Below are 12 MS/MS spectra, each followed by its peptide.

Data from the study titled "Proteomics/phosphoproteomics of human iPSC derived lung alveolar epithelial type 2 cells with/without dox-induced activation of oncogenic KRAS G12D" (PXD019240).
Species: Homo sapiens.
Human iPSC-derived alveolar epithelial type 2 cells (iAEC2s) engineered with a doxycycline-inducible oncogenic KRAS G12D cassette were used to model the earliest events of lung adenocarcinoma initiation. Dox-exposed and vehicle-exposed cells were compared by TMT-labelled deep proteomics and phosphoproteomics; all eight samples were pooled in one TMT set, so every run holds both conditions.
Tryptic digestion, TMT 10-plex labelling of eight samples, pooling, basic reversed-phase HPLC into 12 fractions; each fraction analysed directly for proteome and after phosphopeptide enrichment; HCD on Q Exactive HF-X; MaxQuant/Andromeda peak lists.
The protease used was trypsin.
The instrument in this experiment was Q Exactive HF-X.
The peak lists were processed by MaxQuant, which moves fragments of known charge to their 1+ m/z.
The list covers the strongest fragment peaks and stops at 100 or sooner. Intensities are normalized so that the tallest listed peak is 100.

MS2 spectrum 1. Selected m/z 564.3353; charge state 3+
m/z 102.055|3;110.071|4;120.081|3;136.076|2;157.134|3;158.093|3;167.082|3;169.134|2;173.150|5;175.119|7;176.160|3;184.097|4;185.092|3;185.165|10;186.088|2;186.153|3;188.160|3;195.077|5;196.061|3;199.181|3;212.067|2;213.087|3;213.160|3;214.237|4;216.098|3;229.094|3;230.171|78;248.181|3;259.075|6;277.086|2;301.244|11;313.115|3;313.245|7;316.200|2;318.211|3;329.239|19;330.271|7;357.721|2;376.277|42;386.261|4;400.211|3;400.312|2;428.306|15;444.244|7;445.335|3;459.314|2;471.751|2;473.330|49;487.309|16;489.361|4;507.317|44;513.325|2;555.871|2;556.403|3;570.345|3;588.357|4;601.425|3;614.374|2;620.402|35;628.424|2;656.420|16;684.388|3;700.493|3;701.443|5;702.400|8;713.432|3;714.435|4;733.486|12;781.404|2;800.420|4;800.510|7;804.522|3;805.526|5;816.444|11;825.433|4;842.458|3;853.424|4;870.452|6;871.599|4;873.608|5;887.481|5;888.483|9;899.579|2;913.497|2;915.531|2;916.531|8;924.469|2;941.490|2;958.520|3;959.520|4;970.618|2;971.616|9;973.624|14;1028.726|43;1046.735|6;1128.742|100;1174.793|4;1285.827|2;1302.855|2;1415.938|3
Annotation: 376.277 y1 +K(+229.16), 507.317 y2 +M, 620.402 y3 +I, 733.486 y4 +I, 804.522 y5 +A, 487.309 b2 +K(+229.16)E, 588.357 b3 +T, 702.400 b4 +N, 816.444 b5 +N, 887.481 b6 +A, 444.244 b6^2+, 958.520 b7 +A, 570.345 b3-18, 684.388 b4-18, 400.211 b5-17^2+, 870.452 b6-17, 941.490 b7-17, 330.271 a1, 459.314 a2, 102.055 Imm-E, 230.171 intact tag
Best hit: K(+229.16)ETNNAAIIMK(+229.16)
Posterior probability: 90%
Other candidates: (+229.16)-KETNNAAIIMK(+229.16), probability 5%
The site of the modification is ambiguous.
Modifications: a TMT 6/10/11-plex tag on K1 and a TMT 6/10/11-plex tag on K11 | Chemical formula: C68[13C]8H133N17[15N]2O21S | Error: -0.7 ppm | Share of listed intensity explained: 36% | Protein match: Glia maturation factor beta (GMFB, P60983) | Protein positions: 25-35 | Protein's organism: Homo sapiens | Order not fixed by the main ion series: K1-E2

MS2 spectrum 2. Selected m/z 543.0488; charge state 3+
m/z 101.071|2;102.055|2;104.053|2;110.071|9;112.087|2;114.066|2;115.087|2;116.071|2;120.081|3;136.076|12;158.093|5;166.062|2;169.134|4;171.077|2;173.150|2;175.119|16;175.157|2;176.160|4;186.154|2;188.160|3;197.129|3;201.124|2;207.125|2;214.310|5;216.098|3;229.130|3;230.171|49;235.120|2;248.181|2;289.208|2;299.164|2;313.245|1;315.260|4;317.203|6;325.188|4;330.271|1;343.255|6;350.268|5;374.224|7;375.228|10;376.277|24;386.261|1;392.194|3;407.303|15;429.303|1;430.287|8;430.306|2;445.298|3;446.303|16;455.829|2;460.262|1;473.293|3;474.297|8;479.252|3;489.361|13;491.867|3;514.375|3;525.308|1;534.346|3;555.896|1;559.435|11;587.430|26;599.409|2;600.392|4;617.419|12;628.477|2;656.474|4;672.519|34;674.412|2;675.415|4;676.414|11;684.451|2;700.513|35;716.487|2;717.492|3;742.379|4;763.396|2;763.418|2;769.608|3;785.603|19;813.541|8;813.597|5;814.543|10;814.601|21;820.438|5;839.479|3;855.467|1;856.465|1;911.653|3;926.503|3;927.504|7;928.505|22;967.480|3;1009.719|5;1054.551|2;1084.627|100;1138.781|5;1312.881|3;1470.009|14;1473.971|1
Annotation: 376.277 y1 +K(+229.16), 489.361 y2 +L, 617.419 y3 +Q, 716.487 y4 +V, 813.541 y5 +P, 587.430 b1 +(+229.16)-K(+229.16), 700.513 b2 +I, 813.597 b3 +L, 407.303 b3^2+, 455.829 b4^2+ +P, 1009.719 b5 +V, 599.409 y3-18, 600.392 y3-17, 559.435 a1, 672.519 a2, 785.603 a3, 325.188 int. PVQ, 101.071 Imm-Q, 230.171 intact tag, 717.492 y4 isotope, 814.543 y5 isotope, 814.601 b3 isotope
Best hit: (+229.16)-K(+229.16)ILPVQLK(+229.16) selected as M+1
Posterior probability: 99%
Modifications: a TMT 6/10/11-plex tag on the N-terminus, a TMT 6/10/11-plex tag on K1 and a TMT 6/10/11-plex tag on K8 | Chemical formula: C69[13C]12H143N14[15N]3O16 | Share of listed intensity explained: 42% | Protein match: Gasdermin-A (GSDMA, Q96QA5) | Protein positions: 357-364 | Protein's organism: Homo sapiens | Order not fixed by the main ion series: none

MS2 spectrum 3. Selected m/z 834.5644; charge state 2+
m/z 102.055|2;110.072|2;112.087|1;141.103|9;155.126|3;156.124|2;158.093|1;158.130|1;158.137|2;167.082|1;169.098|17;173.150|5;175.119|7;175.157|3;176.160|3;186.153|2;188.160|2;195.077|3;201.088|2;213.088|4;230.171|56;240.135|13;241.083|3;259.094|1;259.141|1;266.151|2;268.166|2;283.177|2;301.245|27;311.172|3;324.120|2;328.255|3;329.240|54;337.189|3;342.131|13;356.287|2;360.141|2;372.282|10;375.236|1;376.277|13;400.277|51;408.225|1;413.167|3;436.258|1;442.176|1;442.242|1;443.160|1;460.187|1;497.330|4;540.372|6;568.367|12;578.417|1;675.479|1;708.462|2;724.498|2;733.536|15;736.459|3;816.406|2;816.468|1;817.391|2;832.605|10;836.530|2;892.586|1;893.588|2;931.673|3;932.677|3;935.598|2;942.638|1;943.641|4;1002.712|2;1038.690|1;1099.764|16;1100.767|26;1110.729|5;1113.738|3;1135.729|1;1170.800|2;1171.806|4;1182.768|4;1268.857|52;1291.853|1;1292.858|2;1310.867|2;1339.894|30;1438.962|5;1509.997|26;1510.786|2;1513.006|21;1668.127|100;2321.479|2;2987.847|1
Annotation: 376.277 y1 +K(+229.16), 733.536 y2 +K(+229.16), 832.605 y3 +V, 931.673 y4 +V, 1002.712 y5 +A, 1099.764 y6 +P, 1170.800 y7 +A, 329.240 b1 +(+229.16)-V, 400.277 b2 +A, 497.330 b3 +P, 568.367 b4 +A, 736.459 b6 +PA, 1291.853 b9 +VVK(+229.16), 301.245 a1, 372.282 a2, 540.372 a4, 708.462 a6, 240.135 int. APA, 266.151 int. PAP, 268.166 int. PAV, 337.189 int. APAP, 436.258 int. PAPAV, 724.498 int. PAVVK(+229.16), 230.171 intact tag, 932.677 y4 isotope, 1100.767 y6 isotope, 1171.806 y7 isotope, 1292.858 b9 isotope
Best hit: (+229.16)-VAPAPAVVK(+229.16)K(+229.16) selected as M+1
Posterior probability: 99%
Modifications: a TMT 6/10/11-plex tag on the N-terminus, a TMT 6/10/11-plex tag on K9 and a TMT 6/10/11-plex tag on K10 | Chemical formula: C70[13C]12H142N15[15N]3O17 | Share of listed intensity explained: 47% | Protein match: Large ribosomal subunit protein eL8 (RPL7A, P62424) | Protein positions: 12-21 | Protein's organism: Homo sapiens | Order not fixed by the main ion series: none

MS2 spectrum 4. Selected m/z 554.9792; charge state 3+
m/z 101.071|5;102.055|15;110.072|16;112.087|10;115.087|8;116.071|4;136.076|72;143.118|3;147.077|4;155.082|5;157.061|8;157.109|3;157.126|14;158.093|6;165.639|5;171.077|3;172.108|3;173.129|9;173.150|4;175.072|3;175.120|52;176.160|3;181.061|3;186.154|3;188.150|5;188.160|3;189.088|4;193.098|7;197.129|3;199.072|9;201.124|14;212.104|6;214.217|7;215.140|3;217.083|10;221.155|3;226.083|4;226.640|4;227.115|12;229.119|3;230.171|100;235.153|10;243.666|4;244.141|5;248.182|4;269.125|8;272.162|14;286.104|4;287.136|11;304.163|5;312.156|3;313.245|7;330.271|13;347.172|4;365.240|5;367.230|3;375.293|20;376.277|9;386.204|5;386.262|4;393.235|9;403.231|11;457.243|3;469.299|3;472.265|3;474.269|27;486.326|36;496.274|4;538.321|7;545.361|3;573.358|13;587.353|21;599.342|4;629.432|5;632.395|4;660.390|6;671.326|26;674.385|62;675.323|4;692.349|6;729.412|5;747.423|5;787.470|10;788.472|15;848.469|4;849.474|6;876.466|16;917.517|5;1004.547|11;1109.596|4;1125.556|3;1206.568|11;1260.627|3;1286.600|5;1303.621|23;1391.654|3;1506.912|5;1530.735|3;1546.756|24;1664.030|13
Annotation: 175.120 y1 +R, 304.163 y2 +E, 403.231 y3 +V, 474.269 y4 +A, 587.353 y5 +L, 674.385 y6 +S, 787.470 y7 +I, 486.326 b2 +K(+229.16)Q, 243.666 b2^2+, 573.358 b3 +S, 660.390 b4 +S, 747.423 b5 +S, 876.466 b6 +E, 157.109 y1-18, 158.093 y1-17, 287.136 y2-17, 386.204 y3-17, 457.243 y4-17, 469.299 b2-17, 235.153 b2-17^2+, 729.412 b5-18, 330.271 a1, 545.361 a3, 632.395 a4, 848.469 a6, 272.162 int. SLA, 101.071 Imm-Q, 102.055 Imm-E, 112.087 Imm-R-17, 230.171 intact tag
Best hit: K(+229.16)QSSSEISLAVER
Posterior probability: 95%
Modifications: a TMT 6/10/11-plex tag on K1 | Chemical formula: C67[13C]4H124N19[15N]O25 | Error: +0.4 ppm | Share of listed intensity explained: 47% | Protein match: Protein PRRC2A (PRRC2A, P48634) | Protein positions: 454-466 | Protein's organism: Homo sapiens | Order not fixed by the main ion series: K1-Q2

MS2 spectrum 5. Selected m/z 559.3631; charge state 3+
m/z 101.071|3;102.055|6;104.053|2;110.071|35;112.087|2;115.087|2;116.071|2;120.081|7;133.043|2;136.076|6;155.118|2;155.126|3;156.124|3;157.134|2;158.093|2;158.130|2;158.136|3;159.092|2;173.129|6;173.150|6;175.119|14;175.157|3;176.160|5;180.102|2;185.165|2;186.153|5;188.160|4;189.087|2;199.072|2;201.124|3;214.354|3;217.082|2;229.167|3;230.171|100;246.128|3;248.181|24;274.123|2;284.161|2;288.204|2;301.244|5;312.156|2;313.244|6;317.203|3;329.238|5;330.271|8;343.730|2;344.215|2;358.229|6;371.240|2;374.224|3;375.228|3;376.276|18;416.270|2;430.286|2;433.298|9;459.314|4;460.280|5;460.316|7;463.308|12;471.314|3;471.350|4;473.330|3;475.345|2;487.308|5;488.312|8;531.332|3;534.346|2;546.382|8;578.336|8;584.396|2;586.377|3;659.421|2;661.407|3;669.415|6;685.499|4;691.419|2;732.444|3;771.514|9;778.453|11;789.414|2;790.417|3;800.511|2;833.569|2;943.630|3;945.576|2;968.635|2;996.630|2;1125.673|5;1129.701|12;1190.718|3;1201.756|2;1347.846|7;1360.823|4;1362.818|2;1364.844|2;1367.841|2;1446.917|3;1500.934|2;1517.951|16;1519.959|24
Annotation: 376.276 y1 +K(+229.16), 433.298 y2 +G, 546.382 y3 +L, 661.407 y4 +D, 732.444 y5 +A, 329.238 b1 +(+229.16)-V, 416.270 b2 +S, 487.308 b3 +A, 586.377 b4 +V, 943.630 b5 +K(+229.16), 1129.701 b7 +AD, 301.244 a1, 459.314 a3, 230.171 intact tag
Best hit: (+229.16)-VSAVK(+229.16)ADLGK(+229.16) selected as M+1
Posterior probability: 99%
Modifications: a TMT 6/10/11-plex tag on the N-terminus, a TMT 6/10/11-plex tag on K5 and a TMT 6/10/11-plex tag on K10 | Chemical formula: C67[13C]12H138N15[15N]3O20 | Share of listed intensity explained: 31% | Order not fixed by the main ion series: none

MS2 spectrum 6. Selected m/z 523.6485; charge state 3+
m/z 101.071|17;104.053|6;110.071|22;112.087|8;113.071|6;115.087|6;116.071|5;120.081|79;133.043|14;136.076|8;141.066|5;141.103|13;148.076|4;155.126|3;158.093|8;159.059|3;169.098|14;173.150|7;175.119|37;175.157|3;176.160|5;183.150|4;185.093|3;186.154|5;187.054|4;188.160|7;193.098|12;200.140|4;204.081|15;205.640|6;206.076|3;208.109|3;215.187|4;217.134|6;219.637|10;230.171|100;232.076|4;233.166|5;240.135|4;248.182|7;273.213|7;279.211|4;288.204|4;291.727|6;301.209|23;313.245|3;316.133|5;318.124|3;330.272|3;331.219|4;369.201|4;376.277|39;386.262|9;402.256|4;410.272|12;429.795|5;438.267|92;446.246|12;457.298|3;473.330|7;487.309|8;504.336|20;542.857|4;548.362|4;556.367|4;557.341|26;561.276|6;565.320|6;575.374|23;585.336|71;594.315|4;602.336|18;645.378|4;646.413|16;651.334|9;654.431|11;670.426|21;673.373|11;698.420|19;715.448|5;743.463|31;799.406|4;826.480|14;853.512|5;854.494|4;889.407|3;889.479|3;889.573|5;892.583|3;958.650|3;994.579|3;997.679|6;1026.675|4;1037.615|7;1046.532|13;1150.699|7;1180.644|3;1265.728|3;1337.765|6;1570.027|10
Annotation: 376.277 y1 +K(+229.16), 504.336 y2 +Q, 575.374 y3 +A, 646.413 y4 +A, 743.463 y5 +P, 301.209 b1 +(+229.16)-A, 438.267 b2 +H, 219.637 b2^2+, 585.336 b3 +F, 698.420 b4 +I, 826.480 b5 +Q, 487.309 y2-17, 854.494 y6-17, 273.213 a1, 410.272 a2, 557.341 a3, 670.426 a4, 141.103 int. PA-28, 169.098 int. PA, 240.135 int. PAA, 101.071 Imm-Q, 110.071 Imm-H, 120.081 Imm-F, 230.171 intact tag
Best hit: (+229.16)-AHFIQPAAQK(+229.16)
Posterior probability: 99%
Modifications: a TMT 6/10/11-plex tag on the N-terminus and a TMT 6/10/11-plex tag on K10 | Chemical formula: C67[13C]8H119N17[15N]2O17 | Error: -0.2 ppm | Share of listed intensity explained: 59% | Protein match: SWI/SNF-related matrix-associated actin-dependent regulator of chromatin subfamily A member 5 (SMARCA5, O60264) | Protein positions: 103-112 | Protein's organism: Homo sapiens | Peptide ends: one end was not made by the enzyme | Order not fixed by the main ion series: none

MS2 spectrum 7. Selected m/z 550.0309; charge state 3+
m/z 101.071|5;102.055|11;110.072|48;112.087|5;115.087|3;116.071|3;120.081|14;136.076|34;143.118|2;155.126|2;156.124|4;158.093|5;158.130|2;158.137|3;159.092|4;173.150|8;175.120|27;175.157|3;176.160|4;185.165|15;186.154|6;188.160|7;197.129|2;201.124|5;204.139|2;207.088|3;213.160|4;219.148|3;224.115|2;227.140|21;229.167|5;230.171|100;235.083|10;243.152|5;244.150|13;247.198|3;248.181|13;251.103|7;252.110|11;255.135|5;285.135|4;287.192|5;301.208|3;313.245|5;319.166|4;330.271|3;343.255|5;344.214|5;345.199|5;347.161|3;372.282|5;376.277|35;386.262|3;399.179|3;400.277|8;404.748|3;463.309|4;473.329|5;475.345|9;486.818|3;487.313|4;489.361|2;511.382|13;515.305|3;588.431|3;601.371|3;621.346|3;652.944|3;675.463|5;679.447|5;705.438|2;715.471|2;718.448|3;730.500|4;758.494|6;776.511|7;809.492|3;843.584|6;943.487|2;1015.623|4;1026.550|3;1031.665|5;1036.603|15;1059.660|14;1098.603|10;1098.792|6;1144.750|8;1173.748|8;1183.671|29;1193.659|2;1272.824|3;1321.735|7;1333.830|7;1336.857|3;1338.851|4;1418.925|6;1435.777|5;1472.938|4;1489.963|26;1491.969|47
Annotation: 376.277 y1 +K(+229.16), 475.345 y2 +V, 588.431 y3 +I, 675.463 y4 +S, 776.511 y5 +T, 344.214 b1 +(+229.16)-N, 758.494 b3 +GK(+229.16), 486.818 b5^2+ +IT, 1059.660 b6 +S, 730.500 a3, 1031.665 a6, 230.171 intact tag
Best hit: (+229.16)-NGK(+229.16)ITSIVK(+229.16) selected as M+1
Posterior probability: 90%
Modifications: a TMT 6/10/11-plex tag on the N-terminus, a TMT 6/10/11-plex tag on K3 and a TMT 6/10/11-plex tag on K9 | Chemical formula: C66[13C]12H138N15[15N]3O19 | Share of listed intensity explained: 23% | Protein match: Syntenin-1 (SDCBP, O00560) | Protein positions: 215-223 | Protein's organism: Homo sapiens | Order not fixed by the main ion series: G2-K3

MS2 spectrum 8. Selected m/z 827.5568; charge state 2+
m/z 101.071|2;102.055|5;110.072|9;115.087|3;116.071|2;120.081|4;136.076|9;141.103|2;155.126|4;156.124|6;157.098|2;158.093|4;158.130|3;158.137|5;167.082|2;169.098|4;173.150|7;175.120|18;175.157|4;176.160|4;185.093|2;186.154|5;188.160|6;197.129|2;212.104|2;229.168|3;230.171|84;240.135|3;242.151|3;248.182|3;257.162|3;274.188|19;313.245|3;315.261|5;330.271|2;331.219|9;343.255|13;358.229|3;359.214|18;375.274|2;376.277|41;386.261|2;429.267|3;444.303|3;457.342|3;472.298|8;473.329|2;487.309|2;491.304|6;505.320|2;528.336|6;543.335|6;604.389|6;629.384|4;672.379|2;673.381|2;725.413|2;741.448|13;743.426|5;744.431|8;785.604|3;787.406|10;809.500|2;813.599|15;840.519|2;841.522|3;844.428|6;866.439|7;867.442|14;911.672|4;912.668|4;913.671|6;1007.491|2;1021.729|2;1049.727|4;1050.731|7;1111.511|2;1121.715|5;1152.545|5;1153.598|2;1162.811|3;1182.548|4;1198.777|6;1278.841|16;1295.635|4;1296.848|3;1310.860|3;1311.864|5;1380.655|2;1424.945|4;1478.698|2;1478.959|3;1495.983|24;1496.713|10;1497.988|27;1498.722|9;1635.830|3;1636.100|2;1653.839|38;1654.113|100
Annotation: 376.277 y1 +K(+229.16), 491.304 y2 +D, 604.389 y3 +L, 741.448 y4 +H, 840.519 y5 +V, 1310.860 y7 +IK(+229.16), 343.255 b1 +(+229.16)-L, 813.599 b3 +IK(+229.16), 912.668 b4 +V, 1049.727 b5 +H, 1162.811 b6 +L, 315.261 a1, 785.604 a3, 1021.729 a5, 110.072 Imm-H, 230.171 intact tag, 841.522 y5 isotope, 913.671 b4 isotope, 1050.731 b5 isotope, 1311.864 y7 isotope
Best hit: (+229.16)-LIK(+229.16)VHLDK(+229.16) selected as M+1
Posterior probability: 99%
Modifications: a TMT 6/10/11-plex tag on the N-terminus, a TMT 6/10/11-plex tag on K3 and a TMT 6/10/11-plex tag on K8 | Chemical formula: C69[13C]12H140N15[15N]3O17 | Share of listed intensity explained: 30% | Protein match: Small ribosomal subunit protein eS7 (RPS7, P62081) | Protein positions: 153-160 | Protein's organism: Homo sapiens | Order not fixed by the main ion series: I2-K3

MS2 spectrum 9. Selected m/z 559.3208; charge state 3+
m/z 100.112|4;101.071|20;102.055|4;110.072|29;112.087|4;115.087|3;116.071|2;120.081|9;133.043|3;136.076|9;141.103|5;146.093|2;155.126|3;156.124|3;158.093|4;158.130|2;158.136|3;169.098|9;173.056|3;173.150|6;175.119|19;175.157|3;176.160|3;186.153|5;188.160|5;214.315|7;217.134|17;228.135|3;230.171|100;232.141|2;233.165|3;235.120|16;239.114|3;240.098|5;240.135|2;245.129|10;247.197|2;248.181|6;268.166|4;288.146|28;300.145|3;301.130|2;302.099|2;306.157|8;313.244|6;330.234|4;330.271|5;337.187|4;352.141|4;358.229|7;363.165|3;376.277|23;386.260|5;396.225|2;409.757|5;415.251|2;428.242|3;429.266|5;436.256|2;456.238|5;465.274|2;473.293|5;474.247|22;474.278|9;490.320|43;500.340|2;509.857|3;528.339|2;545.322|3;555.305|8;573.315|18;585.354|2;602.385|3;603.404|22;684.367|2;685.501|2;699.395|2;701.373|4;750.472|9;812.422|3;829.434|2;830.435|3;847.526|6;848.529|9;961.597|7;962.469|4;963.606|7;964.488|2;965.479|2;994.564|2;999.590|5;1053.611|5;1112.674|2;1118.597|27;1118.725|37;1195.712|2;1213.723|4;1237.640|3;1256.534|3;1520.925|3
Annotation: 376.277 y1 +K(+229.16), 490.320 y2 +N, 603.404 y3 +I, 750.472 y4 +F, 847.526 y5 +P, 235.120 b2 +HP, 306.157 b3 +A, 474.247 b5 +PA, 573.315 b6 +V, 701.373 b7 +Q, 829.434 b8 +Q, 473.293 y2-17, 288.146 b3-18, 456.238 b5-18, 555.305 b6-18, 545.322 a6, 240.135 int. APA, 268.166 int. PAV, 337.187 int. PAPA, 396.225 int. PAVQ, 436.256 int. PAPAV, 101.071 Imm-Q, 110.072 Imm-H, 120.081 Imm-F, 230.171 intact tag
Best hit: HPAPAVQQPFINK(+229.16)
Posterior probability: 99%
Modifications: a TMT 6/10/11-plex tag on K13 | Chemical formula: C75[13C]4H123N20[15N]O19 | Error: -0.2 ppm | Share of listed intensity explained: 51% | Protein match: Myocardin-related transcription factor B (MRTFB, Q9ULH7) | Protein positions: 807-819 | Protein's organism: Homo sapiens | Order not fixed by the main ion series: H1-P2, P4-A5

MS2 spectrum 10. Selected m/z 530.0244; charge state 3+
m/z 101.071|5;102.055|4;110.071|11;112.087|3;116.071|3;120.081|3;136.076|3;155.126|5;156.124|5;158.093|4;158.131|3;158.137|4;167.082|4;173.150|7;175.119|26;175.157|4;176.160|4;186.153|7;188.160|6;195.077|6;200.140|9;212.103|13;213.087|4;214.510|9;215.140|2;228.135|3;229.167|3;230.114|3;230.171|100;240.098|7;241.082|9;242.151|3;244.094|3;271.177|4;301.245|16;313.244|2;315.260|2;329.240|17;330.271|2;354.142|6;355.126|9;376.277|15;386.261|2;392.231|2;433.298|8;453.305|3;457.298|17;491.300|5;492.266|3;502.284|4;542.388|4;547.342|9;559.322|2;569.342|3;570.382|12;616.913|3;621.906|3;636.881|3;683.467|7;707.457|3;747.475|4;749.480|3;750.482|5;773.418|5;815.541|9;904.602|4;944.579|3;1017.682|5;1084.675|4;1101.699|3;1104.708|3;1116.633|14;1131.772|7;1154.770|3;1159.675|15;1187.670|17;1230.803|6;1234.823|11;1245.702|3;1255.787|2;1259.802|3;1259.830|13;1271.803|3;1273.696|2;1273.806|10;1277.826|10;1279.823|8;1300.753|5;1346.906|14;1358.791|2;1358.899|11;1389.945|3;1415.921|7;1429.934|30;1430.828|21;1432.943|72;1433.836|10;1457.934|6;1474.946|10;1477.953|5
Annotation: 376.277 y1 +K(+229.16), 433.298 y2 +G, 547.342 y3 +N, 904.602 y4 +K(+229.16), 1017.682 y5 +I, 329.240 b1 +(+229.16)-V, 457.298 b2 +Q, 570.382 b3 +L, 683.467 b4 +I, 1154.770 b6 +K(+229.16)N, 301.245 a1, 542.388 a3, 101.071 Imm-Q, 230.171 intact tag
Best hit: (+229.16)-VQLIK(+229.16)NGK(+229.16) selected as M+1
Posterior probability: 90%
Modifications: a TMT 6/10/11-plex tag on the N-terminus, a TMT 6/10/11-plex tag on K5 and a TMT 6/10/11-plex tag on K8 | Chemical formula: C64[13C]12H134N15[15N]3O17 | Share of listed intensity explained: 27% | Protein match: Small ribosomal subunit protein uS12 (RPS23, P62266) | Protein positions: 72-79 | Protein's organism: Homo sapiens | Order not fixed by the main ion series: none

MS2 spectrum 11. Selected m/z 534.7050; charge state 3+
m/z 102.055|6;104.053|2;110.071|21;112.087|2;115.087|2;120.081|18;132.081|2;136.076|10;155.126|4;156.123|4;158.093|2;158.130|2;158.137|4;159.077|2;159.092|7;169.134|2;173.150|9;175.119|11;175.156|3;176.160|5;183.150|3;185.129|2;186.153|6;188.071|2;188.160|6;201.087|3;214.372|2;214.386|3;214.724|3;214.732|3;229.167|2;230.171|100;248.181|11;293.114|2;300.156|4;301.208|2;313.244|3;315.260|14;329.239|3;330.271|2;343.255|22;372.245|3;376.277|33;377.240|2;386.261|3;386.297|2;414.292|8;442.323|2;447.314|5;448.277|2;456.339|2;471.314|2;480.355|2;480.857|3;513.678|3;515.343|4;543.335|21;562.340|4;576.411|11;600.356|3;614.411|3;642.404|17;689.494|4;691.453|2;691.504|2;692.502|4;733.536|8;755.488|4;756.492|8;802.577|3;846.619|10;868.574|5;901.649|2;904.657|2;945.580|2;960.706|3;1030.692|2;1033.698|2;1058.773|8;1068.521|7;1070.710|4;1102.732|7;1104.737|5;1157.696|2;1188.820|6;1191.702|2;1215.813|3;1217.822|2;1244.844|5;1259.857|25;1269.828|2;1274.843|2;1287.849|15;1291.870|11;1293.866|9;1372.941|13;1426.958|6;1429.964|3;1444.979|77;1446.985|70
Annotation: 376.277 y1 +K(+229.16), 733.536 y2 +K(+229.16), 846.619 y3 +L, 480.355 y4^2+ +I, 1058.773 y5 +V, 343.255 b1 +(+229.16)-L, 414.292 b2 +A, 543.335 b3 +E, 642.404 b4 +V, 755.488 b5 +I, 868.574 b6 +L, 315.260 a1, 386.297 a2, 515.343 a3, 614.411 a4, 102.055 Imm-E, 230.171 intact tag, 480.857 y4^2+ isotope, 756.492 b5 isotope
Best hit: (+229.16)-LAEVILK(+229.16)K(+229.16) selected as M+1
Posterior probability: 99%
Modifications: a TMT 6/10/11-plex tag on the N-terminus, a TMT 6/10/11-plex tag on K7 and a TMT 6/10/11-plex tag on K8 | Chemical formula: C67[13C]12H140N13[15N]3O17 | Share of listed intensity explained: 35% | Protein match: Histone deacetylase 7 (HDAC7, Q8WUI4) | Protein positions: 89-96 | Protein's organism: Homo sapiens | Order not fixed by the main ion series: none

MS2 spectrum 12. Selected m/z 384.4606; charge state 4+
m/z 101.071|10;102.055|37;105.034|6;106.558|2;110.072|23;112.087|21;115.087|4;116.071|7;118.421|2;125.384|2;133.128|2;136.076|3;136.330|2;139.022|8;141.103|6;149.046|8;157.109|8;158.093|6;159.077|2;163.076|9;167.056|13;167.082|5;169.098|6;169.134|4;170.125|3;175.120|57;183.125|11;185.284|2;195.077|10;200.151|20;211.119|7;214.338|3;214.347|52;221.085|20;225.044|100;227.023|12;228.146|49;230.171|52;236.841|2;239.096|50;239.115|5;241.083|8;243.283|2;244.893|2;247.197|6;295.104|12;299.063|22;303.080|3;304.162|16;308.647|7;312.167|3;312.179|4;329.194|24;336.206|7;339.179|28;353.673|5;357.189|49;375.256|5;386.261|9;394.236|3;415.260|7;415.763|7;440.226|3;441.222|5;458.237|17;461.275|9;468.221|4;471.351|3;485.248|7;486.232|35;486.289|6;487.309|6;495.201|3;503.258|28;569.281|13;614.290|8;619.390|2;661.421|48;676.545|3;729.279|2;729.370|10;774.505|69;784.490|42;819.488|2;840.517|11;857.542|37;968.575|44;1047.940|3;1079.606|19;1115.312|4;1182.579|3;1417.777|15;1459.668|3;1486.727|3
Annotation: 175.120 y1 +R, 304.162 y2 +E, 661.421 y3 +K(+229.16), 774.505 y4 +L, 461.275 y5^2+ +M(+15.99), 228.146 b2 +RA, 357.189 b3 +E, 486.232 b4 +E, 614.290 b5 +Q, 157.109 y1-18, 158.093 y1-17, 857.542 y5-64, 211.119 b2-17, 339.179 b3-18, 468.221 b4-18, 200.151 a2, 329.194 a3, 458.237 a4, 101.071 Imm-Q, 102.055 Imm-E, 112.087 Imm-R-17, 230.171 intact tag
Best hit: RAEEQM(+15.99)LK(+229.16)ER
Posterior probability: 99%
Modifications: oxidation on M6 and a TMT 6/10/11-plex tag on K8 | Chemical formula: C60[13C]4H112N19[15N]O21S | Error: -0.2 ppm | Share of listed intensity explained: 45% | Protein match: Eukaryotic translation initiation factor 3 subunit A (EIF3A, Q14152) | Protein positions: 817-826 | Protein's organism: Homo sapiens | Order not fixed by the main ion series: R1-A2